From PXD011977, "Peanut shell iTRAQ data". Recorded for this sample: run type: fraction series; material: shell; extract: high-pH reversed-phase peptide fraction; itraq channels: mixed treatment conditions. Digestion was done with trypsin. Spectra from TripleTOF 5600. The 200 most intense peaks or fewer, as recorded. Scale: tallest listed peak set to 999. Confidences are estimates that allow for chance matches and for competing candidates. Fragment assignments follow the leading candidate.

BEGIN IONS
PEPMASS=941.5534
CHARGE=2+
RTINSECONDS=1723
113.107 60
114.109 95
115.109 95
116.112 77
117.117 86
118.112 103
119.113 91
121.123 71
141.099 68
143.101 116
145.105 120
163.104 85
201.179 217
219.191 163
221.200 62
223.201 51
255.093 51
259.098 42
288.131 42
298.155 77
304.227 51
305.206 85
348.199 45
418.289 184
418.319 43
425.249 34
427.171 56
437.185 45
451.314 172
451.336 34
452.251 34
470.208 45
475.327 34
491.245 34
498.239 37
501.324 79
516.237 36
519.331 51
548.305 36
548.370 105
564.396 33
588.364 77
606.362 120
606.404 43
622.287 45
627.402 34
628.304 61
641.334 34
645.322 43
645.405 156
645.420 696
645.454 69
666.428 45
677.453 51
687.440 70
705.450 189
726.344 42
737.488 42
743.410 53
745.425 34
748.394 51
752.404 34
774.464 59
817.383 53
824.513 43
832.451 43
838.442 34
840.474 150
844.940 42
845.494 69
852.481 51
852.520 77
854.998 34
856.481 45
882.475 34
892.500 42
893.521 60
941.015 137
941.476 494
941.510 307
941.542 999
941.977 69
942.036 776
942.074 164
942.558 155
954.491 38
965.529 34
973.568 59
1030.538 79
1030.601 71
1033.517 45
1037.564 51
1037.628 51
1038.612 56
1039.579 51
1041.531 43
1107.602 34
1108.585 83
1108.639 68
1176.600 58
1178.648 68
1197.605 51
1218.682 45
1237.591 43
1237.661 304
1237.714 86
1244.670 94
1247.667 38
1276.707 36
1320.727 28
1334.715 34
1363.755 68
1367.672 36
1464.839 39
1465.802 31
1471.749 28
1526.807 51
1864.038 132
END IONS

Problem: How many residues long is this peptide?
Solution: Residue count: 13.

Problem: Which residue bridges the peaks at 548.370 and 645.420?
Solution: The separation is 97.050, consistent with proline (P) at residue mass 97.053.

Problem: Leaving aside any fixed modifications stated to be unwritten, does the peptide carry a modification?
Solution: Yes. Mods: an iTRAQ 8-plex tag on the N-terminus and an iTRAQ 8-plex tag on K13.

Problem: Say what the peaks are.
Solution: 451.314 [y1]; 548.370 [y2]; 645.420 [y3]; 774.464 [y4]; 845.494 [y5]; 973.568 [y7]; 1030.601 [y8]; 1276.707 [y10]; 1363.755 [y11]; 418.289 [b1]; 705.450 [b4]; 852.520 [b5]; 1108.639 [b9]; 1237.661 [b10]; 1334.715 [b11]; 501.324 [b2-H2O]; 588.364 [b3-H2O]; 687.440 [b4-H2O]; 824.513 [a5]; 941.542 [precursor++]; 113.107 [reporter]; 114.109 [reporter]; 115.109 [reporter]; 116.112 [reporter]; 117.117 [reporter]; 118.112 [reporter]; 119.113 [reporter]

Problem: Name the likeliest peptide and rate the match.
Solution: [+304.2054]-LTSVFGGAAEPPK[+304.2054]
Estimated confidence: confident, 99%

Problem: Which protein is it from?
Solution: Phosphoribulokinase (Ahy_Scaffold1g107368, A0A444WVJ5), residues 85 to 97.

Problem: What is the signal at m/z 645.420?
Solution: m/z 645.420 is assigned as y3, that is, the last 3 residues (PPK), charge 1+.

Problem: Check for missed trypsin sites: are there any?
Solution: It has none.